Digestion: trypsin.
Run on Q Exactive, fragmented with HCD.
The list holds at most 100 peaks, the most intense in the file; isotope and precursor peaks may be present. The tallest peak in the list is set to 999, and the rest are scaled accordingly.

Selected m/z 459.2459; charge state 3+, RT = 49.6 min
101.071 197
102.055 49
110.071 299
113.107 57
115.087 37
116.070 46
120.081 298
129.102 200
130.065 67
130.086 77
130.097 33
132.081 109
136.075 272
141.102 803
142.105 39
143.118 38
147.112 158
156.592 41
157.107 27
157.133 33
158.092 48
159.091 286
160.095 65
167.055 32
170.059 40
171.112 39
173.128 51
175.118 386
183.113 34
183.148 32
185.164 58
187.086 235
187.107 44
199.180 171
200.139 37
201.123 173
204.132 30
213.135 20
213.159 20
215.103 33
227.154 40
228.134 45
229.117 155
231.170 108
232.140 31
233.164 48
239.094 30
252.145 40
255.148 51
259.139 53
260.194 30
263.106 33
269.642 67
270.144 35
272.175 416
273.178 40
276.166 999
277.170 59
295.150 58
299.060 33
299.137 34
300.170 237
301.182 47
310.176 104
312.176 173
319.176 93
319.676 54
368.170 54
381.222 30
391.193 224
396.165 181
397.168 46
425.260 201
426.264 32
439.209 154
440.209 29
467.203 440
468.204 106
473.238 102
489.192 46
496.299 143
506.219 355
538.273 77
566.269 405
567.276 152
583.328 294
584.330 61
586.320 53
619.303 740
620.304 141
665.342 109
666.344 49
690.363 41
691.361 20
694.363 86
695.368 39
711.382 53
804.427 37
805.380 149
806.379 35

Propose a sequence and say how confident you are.
[-17.0265]-QFHAVVQSAIHR
Certainty: 99%

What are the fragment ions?
ion	m/z
b4	467.203
b5	566.269
y1	175.118
immonium H	110.071
immonium F	120.081
y5	583.328
y3	425.260
immonium Q	101.071
b3	396.165
y2	312.176
a4	439.209
b5 iso1	567.276
y4	496.299
b6	665.342
b4 iso1	468.204
y6-NH3	694.363
a5	538.273
y5 iso1	584.330
y2-NH3	295.150
a3	368.170
y6	711.382
b6 iso1	666.344
y1-NH3	158.092
b3 iso1	397.168
y2(2+)	156.592
y6-NH3 iso1	695.368
y3 iso1	426.264
a4 iso1	440.209
y1-H2O	157.107
y3(2+)	213.135

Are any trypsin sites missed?
None were missed.